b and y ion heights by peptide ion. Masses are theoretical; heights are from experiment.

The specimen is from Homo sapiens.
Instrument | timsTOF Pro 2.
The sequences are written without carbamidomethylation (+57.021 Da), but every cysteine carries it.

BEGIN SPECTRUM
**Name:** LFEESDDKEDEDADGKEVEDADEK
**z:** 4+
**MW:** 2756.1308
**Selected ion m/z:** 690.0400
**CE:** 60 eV
mz,rel. int.,ion
1921.8146,0.419,y17
1664.6770,0.395,y15
1549.6500,0.185,y14
1420.6074,0.266,y13
1305.5804,0.202,y12
1234.5433,0.306,y11
1184.4751,0.686,y21²⁺
1119.9539,0.645,y20²⁺
1119.5165,0.073,y10
1062.4950,0.073,y9
961.4109,0.355,y17²⁺
934.4000,1.000,y8
836.3309,0.169,b7
805.3574,0.492,y7
706.2890,0.605,y6
669.2726,0.532,b11²⁺
653.2939,0.758,y12²⁺
617.7753,0.371,y11²⁺
577.2464,0.605,y5
560.2618,0.677,y10²⁺
462.2195,0.718,y4
391.1823,0.653,y3
390.2024,0.379,b3
276.1554,0.677,y2
261.1598,0.508,b2
END SPECTRUM

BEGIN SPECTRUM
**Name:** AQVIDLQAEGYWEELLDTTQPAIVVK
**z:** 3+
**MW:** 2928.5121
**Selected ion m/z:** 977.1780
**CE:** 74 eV
mz,rel. int.,ion
1745.8381,0.309,b15
1741.9371,0.088,y15
1632.7540,0.201,b14
1555.8578,0.225,y14
1426.8152,0.059,y13
1374.6688,0.167,b12
1297.7726,0.255,y12
1188.5895,0.529,b11
1184.6885,0.520,y11
1071.6045,0.456,y10
1025.5262,0.255,b10
968.5048,0.363,b9
956.5775,0.461,y9
855.5298,1.000,y8
839.4622,0.157,b8
778.4325,0.088,y14²⁺
768.4250,0.495,b7
754.4822,0.431,y7
649.3900,0.495,y12²⁺
640.3665,0.255,b6
626.4236,0.789,y6
529.3708,0.221,y5
527.2824,0.196,b5
412.2554,0.284,b4
345.2496,0.652,y3
299.1714,0.314,b3
246.1812,0.505,y2
200.1030,0.809,b2
END SPECTRUM

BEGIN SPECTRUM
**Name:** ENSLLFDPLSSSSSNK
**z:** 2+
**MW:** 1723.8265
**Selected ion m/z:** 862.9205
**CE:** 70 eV
mz,rel. int.,ion
1578.7281,0.084,b15
1481.7482,0.095,y14
1394.7162,0.164,y13
1281.6321,0.302,y12
1203.5892,0.034,b11
1168.5481,0.954,y11
1116.5571,0.218,b10
1029.5251,0.145,b9
1021.4796,0.324,y10
906.4527,1.000,y9
819.3883,0.080,b7
809.4000,0.042,y8
704.3614,0.118,b6
696.3159,0.282,y7
609.2838,0.252,y6
557.2930,0.073,b5
522.2518,0.454,y5
444.2089,0.351,b4
435.2198,0.225,y4
348.1877,0.172,y3
331.1248,0.973,b3
261.1557,0.469,y2
244.0928,0.134,b2
END SPECTRUM

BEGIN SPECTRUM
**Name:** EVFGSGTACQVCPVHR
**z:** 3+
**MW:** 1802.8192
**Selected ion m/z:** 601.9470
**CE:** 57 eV
mz,rel. int.,ion
1428.6471,0.031,y13
1284.5936,0.160,y11
1227.5721,0.100,y10
1126.5244,0.254,y9
1055.4873,0.288,y8
895.4567,0.259,y7
837.8956,0.026,y15²⁺
815.3610,0.105,b15²⁺
767.3981,0.390,y6
686.3165,0.026,y12²⁺
668.3297,0.920,y5
577.2617,0.137,b6
528.2473,0.120,y8²⁺
520.2402,0.254,b5
508.2990,1.000,y4
448.2320,0.234,y7²⁺
411.2463,0.222,y3
384.2027,0.134,y6²⁺
312.1779,0.387,y2
254.6532,0.308,y4²⁺
229.1183,0.228,b2
175.1190,0.125,y1
END SPECTRUM

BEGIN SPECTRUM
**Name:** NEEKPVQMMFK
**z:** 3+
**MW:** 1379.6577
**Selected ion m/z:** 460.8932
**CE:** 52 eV
mz,rel. int.,ion
880.4420,0.158,y7
783.3892,0.172,y6
684.3207,0.196,y5
598.2831,0.359,b5
556.2622,0.359,y4
425.2217,0.498,y3
373.1354,0.340,b3
349.1794,0.378,b6²⁺
294.1812,1.000,y2
251.1188,0.536,b4²⁺
244.0928,0.321,b2
END SPECTRUM

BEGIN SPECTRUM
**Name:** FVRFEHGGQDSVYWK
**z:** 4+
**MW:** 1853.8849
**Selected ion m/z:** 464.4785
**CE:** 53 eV
mz,rel. int.,ion
1173.5436,0.162,b10
1058.5166,0.120,b9
930.4581,0.207,b8
873.4366,0.142,b7
816.4152,0.197,b6
682.3559,0.133,y5
679.3562,1.000,b5
630.7914,0.081,b11²⁺
550.3137,0.434,b4
496.2554,0.149,y3
465.7327,0.233,b8²⁺
463.2243,0.142,y7²⁺
437.2219,0.252,b7²⁺
408.7112,0.281,b6²⁺
403.2452,0.411,b3
333.1921,0.320,y2
298.1656,0.256,y4²⁺
247.1441,0.152,b2
END SPECTRUM

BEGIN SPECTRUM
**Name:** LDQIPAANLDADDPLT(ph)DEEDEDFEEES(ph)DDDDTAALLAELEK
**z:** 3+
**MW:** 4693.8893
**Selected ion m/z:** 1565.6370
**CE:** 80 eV
mz,rel. int.,ion
1993.7616,0.193,y34²⁺
1987.8533,0.127,b18
1943.8005,0.123,y17
1936.7401,0.162,y33²⁺
1880.1981,0.167,y32²⁺
1822.6846,0.224,y31²⁺
1814.7579,0.048,y16
1787.1660,0.294,y30²⁺
1729.6526,0.039,y29²⁺
1685.7153,0.101,y15
1672.1392,0.127,y28²⁺
1567.0707,0.338,y26²⁺
1562.7697,0.092,b15
1518.7169,0.237,y14
1449.6857,0.123,b14
1419.0503,0.211,y24²⁺
1403.6901,0.110,y13
1354.5289,0.237,y23²⁺
1352.6328,0.206,b13
1290.0077,0.167,y22²⁺
1288.6631,0.281,y12
1237.6060,0.123,b12
1232.4941,0.281,y21²⁺
1173.6361,0.237,y11
1122.5790,0.140,b11
1110.4594,0.189,y19²⁺
1058.6093,0.259,y10
1051.5419,0.175,b10
1036.9252,0.316,y18²⁺
972.4039,0.316,y17²⁺
957.5615,0.342,y9
936.5149,0.211,b9
907.8826,0.158,y16²⁺
886.5244,0.412,y8
823.4308,0.114,b8
815.4873,0.312,y7
709.3879,0.202,b7
702.4033,0.754,y6
638.3508,0.482,b6
589.3192,1.000,y5
567.3137,0.487,b5
518.2820,0.864,y4
470.2609,0.658,b4
389.2395,0.653,y3
357.1768,0.855,b3
276.1554,0.333,y2
229.1183,0.434,b2
END SPECTRUM

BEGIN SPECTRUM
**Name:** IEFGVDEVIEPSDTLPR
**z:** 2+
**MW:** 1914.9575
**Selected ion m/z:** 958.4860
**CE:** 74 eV
mz,rel. int.,ion
1673.8381,0.098,y15
1469.7482,0.480,y13
1370.6798,0.304,y12
1255.6528,0.363,y11
1126.6102,0.647,y10
1027.5419,0.235,y9
914.4578,0.608,y8
790.3618,0.255,b7
785.4152,1.000,y7
546.2922,0.902,b5
486.3035,0.608,y4
447.2238,0.480,b4
272.1717,0.549,y2
243.1339,0.726,b2
END SPECTRUM

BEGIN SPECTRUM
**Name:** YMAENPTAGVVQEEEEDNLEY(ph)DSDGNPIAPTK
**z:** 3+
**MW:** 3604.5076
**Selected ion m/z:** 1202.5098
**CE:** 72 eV
mz,rel. int.,ion
1892.7855,0.081,b17
1828.7637,0.100,y16
1777.7585,0.083,b16
1721.7295,0.185,y31²⁺
1713.7367,0.055,y15
1656.2092,0.114,y30²⁺
1599.6938,0.055,y14
1519.6733,0.107,b14
1499.1478,0.135,y27²⁺
1486.6097,0.021,y13
1450.6215,0.081,y26²⁺
1400.0977,0.071,y25²⁺
1390.6307,0.073,b13
1357.5671,0.109,y12
1286.5342,0.123,y22²⁺
1261.5881,0.161,b12
1237.0000,0.095,y21²⁺
1172.9707,0.178,y20²⁺
1133.5295,0.225,b11
1108.4493,0.118,y19²⁺
1034.4612,0.163,b10
999.5106,0.137,y10
979.4068,0.145,y17²⁺
935.3928,0.190,b9
914.8855,0.173,y16²⁺
912.4785,0.055,y9
878.3713,0.197,b8
807.3342,0.071,b7
800.3505,0.152,y14²⁺
797.4516,0.149,y8
740.4301,0.123,y7
706.2865,0.116,b6
679.2872,0.100,y12²⁺
626.3872,0.453,y6
609.2337,0.159,b5
529.3344,0.081,y5
495.1908,0.218,b4
416.2504,0.683,y4
366.1482,0.137,b3
345.2133,1.000,y3
295.1111,0.173,b2
248.1605,0.218,y2
END SPECTRUM

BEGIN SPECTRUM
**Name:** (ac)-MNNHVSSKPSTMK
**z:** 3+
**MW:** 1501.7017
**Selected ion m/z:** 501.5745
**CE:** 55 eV
mz,rel. int.,ion
964.5132,0.537,y9
865.4448,0.368,y8
725.3035,0.631,b6
691.3807,0.779,y6
638.2715,0.232,b5
563.2858,0.989,y5
539.2031,0.790,b4
466.2330,0.610,y4
402.1442,0.726,b3
379.2010,0.589,y3
282.1465,0.653,y5²⁺
278.1533,1.000,y2
END SPECTRUM

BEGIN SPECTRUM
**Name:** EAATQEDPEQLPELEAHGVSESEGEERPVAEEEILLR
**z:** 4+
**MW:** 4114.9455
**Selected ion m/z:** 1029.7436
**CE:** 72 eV
mz,rel. int.,ion
1855.9396,0.209,y16
1751.7970,0.175,b16
1743.8472,0.322,y31²⁺
1686.3337,0.153,y30²⁺
1637.8074,0.164,y29²⁺
1573.2860,0.209,y28²⁺
1551.7173,0.215,b14
1509.2567,0.243,y27²⁺
1453.8009,0.271,y12
1452.7147,0.655,y26²⁺
1438.6333,0.051,b13
1404.1884,0.424,y25²⁺
1339.6670,0.305,y24²⁺
1324.7583,0.141,y11
1309.5907,0.345,b12
1283.1250,0.294,y23²⁺
1218.6038,0.243,y22²⁺
1212.5378,0.192,b11
1183.0851,0.622,y21²⁺
1168.6572,0.802,y10
1114.5557,0.514,y20²⁺
1099.4539,0.119,b10
1086.0449,0.587,y19²⁺
1071.6045,0.282,y9
1036.5107,0.717,y18²⁺
992.9948,0.339,y17²⁺
973.4423,0.249,b18²⁺
972.5360,0.475,y8
971.3953,0.198,b9
928.4734,0.446,y16²⁺
901.4989,0.328,y7
842.3527,0.277,b8
820.4361,0.367,y14²⁺
791.9254,0.622,y13²⁺
772.4564,0.333,y6
745.2999,0.503,b7
727.4041,1.000,y12²⁺
662.8828,0.339,y11²⁺
643.4138,0.491,y5
630.2729,0.503,b6
536.3058,0.463,y9²⁺
514.3712,0.463,y4
501.2303,0.305,b5
401.2871,0.514,y3
373.1718,0.769,b4
288.2030,0.339,y2
272.1241,0.480,b3
201.0870,0.345,b2
END SPECTRUM

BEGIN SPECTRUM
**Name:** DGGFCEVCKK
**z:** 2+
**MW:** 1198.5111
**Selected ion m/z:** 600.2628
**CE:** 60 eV
mz,rel. int.,ion
1084.4915,0.034,y9
1027.4700,0.149,y8
970.4485,0.183,y7
925.3179,0.058,b8
823.3801,1.000,y6
765.2872,0.059,b7
666.2188,0.086,b6
663.3494,0.843,y5
537.1762,0.100,b5
534.3068,0.851,y4
435.2384,0.898,y3
377.1456,0.080,b4
275.2078,0.431,y2
230.0771,0.464,b3
173.0557,0.491,b2
END SPECTRUM

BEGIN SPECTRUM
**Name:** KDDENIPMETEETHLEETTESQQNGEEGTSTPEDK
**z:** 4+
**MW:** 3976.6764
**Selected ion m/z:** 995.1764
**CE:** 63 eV
mz,rel. int.,ion
1669.7010,0.146,b14
1508.1359,0.604,b26²⁺
1294.0531,0.382,b22²⁺
1263.5336,0.153,y12
1230.0238,0.500,b21²⁺
1186.5077,0.326,b20²⁺
1149.4906,0.292,y11
1121.9865,0.299,b19²⁺
1098.4565,0.229,y20²⁺
1092.4691,0.465,y10
1072.4615,0.368,b9
1071.4626,0.417,b18²⁺
1020.9388,0.694,b17²⁺
963.4266,0.417,y9
956.4175,0.312,b16²⁺
891.8962,0.160,b15²⁺
834.3840,0.382,y8
812.3785,0.354,b7
777.3625,0.382,y7
760.3290,0.549,y14²⁺
715.3257,0.785,b6
696.2997,0.486,y13²⁺
676.3148,0.319,y6
602.2416,0.431,b5
589.2828,0.465,y5
536.7344,0.549,b9²⁺
488.2351,1.000,y4
488.1987,0.528,b4
391.1823,0.472,y3
359.1561,0.507,b3
262.1397,0.535,y2
244.1292,0.319,b2
END SPECTRUM

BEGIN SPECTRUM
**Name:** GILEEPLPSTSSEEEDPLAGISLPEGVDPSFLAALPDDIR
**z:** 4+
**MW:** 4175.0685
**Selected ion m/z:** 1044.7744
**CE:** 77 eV
mz,rel. int.,ion
1598.7432,0.281,b15
1314.7052,0.260,y12
1211.6154,0.479,b12
1130.6205,0.354,y10
983.5520,0.490,y9
870.4680,0.729,y8
849.4716,0.667,b8
799.4308,0.573,y7
752.4189,0.781,b7
728.3937,0.583,y6
639.3348,0.604,b6
615.3097,0.760,y5
542.2820,0.438,b5
518.2569,0.208,y4
413.2395,0.917,b4
403.2299,0.719,y3
288.2030,1.000,y2
284.1969,0.219,b3
END SPECTRUM